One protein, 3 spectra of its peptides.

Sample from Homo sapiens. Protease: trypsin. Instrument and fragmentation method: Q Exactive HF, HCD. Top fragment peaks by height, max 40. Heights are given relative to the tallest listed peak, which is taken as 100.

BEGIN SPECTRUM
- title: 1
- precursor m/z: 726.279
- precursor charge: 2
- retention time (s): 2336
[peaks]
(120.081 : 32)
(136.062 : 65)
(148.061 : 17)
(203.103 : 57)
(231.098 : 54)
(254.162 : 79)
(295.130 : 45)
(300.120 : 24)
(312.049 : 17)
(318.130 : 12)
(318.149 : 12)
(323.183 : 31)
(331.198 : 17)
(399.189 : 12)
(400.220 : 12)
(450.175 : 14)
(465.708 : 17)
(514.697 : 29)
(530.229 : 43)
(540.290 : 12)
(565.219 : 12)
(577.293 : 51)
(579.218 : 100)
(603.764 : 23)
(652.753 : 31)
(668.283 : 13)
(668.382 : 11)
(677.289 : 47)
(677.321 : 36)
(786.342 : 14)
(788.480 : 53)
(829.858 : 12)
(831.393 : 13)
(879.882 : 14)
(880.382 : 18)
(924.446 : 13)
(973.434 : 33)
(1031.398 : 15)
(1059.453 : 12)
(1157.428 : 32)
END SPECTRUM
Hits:
- RPS(ph)PHDEEEFE | 0.98
Assigned peaks: 579.218 -> b9++, 254.162 -> b2, 677.289 -> precursor-H3PO4++, 295.130 -> y2, 530.229 -> b9-H3PO4++, 1157.428 -> b9, 120.081 -> immonium F, 323.183 -> b3-H3PO4, 652.753 -> b10++, 514.697 -> b8++, 603.764 -> b10-H3PO4++, 465.708 -> b8-H3PO4++, 148.061 -> y1, 1031.398 -> y8, 450.175 -> b7++, 1059.453 -> b9-H3PO4

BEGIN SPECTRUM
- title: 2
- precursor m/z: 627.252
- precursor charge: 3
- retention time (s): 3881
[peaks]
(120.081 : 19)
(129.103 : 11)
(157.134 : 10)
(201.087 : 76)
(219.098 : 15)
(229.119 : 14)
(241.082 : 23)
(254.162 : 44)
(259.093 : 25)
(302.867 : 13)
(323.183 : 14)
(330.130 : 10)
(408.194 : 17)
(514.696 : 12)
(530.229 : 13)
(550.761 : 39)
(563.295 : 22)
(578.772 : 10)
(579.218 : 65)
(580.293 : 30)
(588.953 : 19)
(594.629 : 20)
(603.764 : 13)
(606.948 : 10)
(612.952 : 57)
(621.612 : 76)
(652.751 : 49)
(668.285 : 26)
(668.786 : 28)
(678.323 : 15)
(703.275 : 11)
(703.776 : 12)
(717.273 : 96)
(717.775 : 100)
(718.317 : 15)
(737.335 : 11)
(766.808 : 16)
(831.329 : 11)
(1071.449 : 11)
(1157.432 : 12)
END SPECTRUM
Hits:
- RPS(ph)PHDEEEFEVEEA | 0.99
Assigned peaks: 717.775 -> b11++ isotope, 717.273 -> b11++, 201.087 -> y2-H2O, 579.218 -> b9++, 652.751 -> b10++, 254.162 -> b2, 668.786 -> b11-H3PO4++ isotope, 668.285 -> b11-H3PO4++, 259.093 -> int(EE), 241.082 -> int(EE-H2O), 120.081 -> immonium F, 766.808 -> b12++, 219.098 -> y2, 229.119 -> int(EV), 323.183 -> b3-H3PO4, 603.764 -> b10-H3PO4++, 530.229 -> b9-H3PO4++, 1157.432 -> b9, 514.696 -> b8++, 831.329 -> b13++, 330.130 -> y3-H2O

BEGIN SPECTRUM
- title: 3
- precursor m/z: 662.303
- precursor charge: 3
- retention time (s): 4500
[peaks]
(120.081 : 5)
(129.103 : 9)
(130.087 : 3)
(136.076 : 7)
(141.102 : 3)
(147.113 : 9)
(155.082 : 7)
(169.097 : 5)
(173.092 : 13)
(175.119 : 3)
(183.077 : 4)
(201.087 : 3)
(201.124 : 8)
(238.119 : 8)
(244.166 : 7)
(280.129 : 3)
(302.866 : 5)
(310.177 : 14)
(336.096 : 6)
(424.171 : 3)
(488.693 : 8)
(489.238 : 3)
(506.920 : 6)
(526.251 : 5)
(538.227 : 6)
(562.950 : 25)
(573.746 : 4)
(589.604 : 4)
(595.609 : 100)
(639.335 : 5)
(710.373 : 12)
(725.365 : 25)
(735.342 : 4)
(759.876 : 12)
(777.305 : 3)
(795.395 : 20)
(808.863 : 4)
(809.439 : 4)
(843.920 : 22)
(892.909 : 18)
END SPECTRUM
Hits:
- EAPAS(ph)PEREEVALSEYK | 0.99
Assigned peaks: 595.609 -> y15+++, 725.365 -> y12++, 843.920 -> y15-H3PO4++, 795.395 -> y14-H3PO4++, 892.909 -> y15++, 310.177 -> y2, 173.092 -> a2, 710.373 -> y6, 759.876 -> y13-H3PO4++, 129.103 -> y1-H2O, 147.113 -> y1, 201.124 -> int(LS), 136.076 -> immonium Y, 336.096 -> int(PAS(ph)), 639.335 -> y5, 526.251 -> y4, 169.097 -> int(AP), 808.863 -> y13++, 809.439 -> y7, 183.077 -> b2-H2O, 201.087 -> b2, 130.087 -> y1-NH3, 280.129 -> b3-H2O, 141.102 -> int(AP-CO)

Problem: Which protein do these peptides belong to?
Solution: Microtubule-associated protein 2 (MAP2, P11137).